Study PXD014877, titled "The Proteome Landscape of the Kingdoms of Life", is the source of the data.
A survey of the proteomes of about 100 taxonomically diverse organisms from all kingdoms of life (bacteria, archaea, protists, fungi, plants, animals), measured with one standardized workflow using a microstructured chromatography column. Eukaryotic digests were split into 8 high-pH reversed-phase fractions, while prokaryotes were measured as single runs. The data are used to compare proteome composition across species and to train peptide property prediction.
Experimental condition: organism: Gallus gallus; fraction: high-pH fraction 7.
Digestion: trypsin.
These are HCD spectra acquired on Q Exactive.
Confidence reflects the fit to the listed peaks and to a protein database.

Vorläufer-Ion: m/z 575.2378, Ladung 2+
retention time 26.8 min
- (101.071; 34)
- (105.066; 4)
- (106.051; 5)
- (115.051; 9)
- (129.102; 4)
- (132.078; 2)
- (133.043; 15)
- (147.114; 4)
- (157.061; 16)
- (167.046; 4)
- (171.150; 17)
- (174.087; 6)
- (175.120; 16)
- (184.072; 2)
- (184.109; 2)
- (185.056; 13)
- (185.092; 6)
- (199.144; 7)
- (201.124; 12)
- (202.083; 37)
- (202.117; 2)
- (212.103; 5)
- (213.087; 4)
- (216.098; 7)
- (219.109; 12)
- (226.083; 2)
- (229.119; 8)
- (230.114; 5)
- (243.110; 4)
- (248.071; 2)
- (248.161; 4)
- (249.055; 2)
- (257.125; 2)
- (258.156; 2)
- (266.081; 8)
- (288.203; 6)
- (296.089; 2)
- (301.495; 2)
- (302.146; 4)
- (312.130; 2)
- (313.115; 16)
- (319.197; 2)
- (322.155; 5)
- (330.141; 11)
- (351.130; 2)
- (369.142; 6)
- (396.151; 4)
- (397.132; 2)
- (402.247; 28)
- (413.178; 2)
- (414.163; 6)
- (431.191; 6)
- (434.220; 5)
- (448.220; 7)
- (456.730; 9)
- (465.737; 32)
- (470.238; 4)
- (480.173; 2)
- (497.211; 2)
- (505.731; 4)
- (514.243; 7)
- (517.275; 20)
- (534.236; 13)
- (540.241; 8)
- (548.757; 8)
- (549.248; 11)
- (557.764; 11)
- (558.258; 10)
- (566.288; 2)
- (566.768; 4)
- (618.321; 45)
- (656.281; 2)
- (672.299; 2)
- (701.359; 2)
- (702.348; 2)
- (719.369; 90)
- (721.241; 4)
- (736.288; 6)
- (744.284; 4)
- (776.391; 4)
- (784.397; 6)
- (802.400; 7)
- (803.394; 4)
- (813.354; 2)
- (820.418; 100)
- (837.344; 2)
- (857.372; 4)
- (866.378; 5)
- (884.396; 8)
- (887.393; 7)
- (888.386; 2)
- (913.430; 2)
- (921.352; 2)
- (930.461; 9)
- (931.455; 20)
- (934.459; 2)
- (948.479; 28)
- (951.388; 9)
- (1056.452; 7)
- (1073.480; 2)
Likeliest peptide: VETVHC(cam)SAC(cam)S
Chance of being right: 0.75
Peak identities: y1 = 106.051, imm. C(cam) = 133.043, a2 = 201.124, b2 = 229.119, y2-H2O = 248.071, y2 = 266.081, b5 = 566.288, y6 = 721.241, b7 = 813.354, b8-H2O = 866.378, b8 = 884.396, y8 = 921.352